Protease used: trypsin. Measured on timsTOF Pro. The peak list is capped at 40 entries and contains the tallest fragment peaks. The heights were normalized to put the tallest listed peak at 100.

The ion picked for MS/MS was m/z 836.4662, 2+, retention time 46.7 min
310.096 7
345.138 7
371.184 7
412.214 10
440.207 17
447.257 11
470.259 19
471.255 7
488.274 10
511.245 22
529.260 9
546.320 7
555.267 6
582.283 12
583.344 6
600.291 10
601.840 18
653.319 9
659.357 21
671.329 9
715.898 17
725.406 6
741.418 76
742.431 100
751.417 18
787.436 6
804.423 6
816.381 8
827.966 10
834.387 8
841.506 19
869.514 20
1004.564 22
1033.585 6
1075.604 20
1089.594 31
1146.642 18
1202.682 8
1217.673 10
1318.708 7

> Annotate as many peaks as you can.
y7 at 741.418, y10 at 1089.594, y12^2 at 659.357, y8 at 869.514, b5 at 470.259, y14^2 at 751.417, y11^2 at 601.840, y13^2 at 715.898, precursor-NH3^2 at 827.966, y4 at 488.274, y11 at 1202.682, y4-NH3 at 471.255, b6 at 583.344

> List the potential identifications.
VAALDLGYKPGVEAIR (99%)

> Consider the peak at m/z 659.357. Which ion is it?
The ion y12^2 gives the peak at m/z 659.357; it corresponds to the last 12 residues (DLGYKPGVEAIR), charge 2+.